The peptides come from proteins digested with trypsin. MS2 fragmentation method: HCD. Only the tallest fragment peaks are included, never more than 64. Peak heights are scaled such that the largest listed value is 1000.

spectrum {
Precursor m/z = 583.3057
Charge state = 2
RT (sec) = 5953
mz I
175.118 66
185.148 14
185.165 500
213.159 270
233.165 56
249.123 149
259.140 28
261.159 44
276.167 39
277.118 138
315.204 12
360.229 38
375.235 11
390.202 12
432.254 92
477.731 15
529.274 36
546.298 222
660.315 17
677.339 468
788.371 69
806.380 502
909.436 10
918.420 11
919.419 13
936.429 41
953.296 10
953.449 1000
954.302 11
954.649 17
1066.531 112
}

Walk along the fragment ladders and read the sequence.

The precursor appears at m/z 583.3057 with charge 2+; its neutral mass is 1164.597 Da.

y series read C-terminus first; origin at water plus a proton (19.018):
y1 175.118: +156.100 = R
y2 276.167: +101.049 = T
y3 375.235: +99.068 = V
y4 432.254: +57.019 = G
y5 546.298: +114.044 = N
y6 677.339: +131.041 = M
y7 806.380: +129.041 = E
y8 953.449: +147.069 = F
y9 1066.531: +113.082 = L/I
From the last y ion up to MH+: 99.07 = V

For the b series, read from the N-terminus and start from a proton (1.007):
b2 213.159: +212.152 = possibly L/I + V
b3 360.229: +147.070 = F

The spectrum is assigned to VLFEMNGVTR, calculated mass 1164.596 Da. Telling L from I takes more than these masses.

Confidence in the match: 0.99
Peak labels: [(175.118, "y1"), (276.167, "y2"), (375.235, "y3"), (432.254, "y4"), (546.298, "y5"), (677.339, "y6"), (806.380, "y7"), (953.449, "y8"), (1066.531, "y9"), (213.159, "b2"), (360.229, "b3"), (259.140, "y2-NH3"), (529.274, "y5-NH3"), (660.315, "y6-NH3"), (788.371, "y7-H2O"), (936.429, "y8-NH3"), (185.165, "a2"), (233.165, "internal-LF-CO"), (249.123, "internal-FE-CO"), (261.159, "internal-LF"), (277.118, "internal-FE"), (390.202, "internal-LFE")]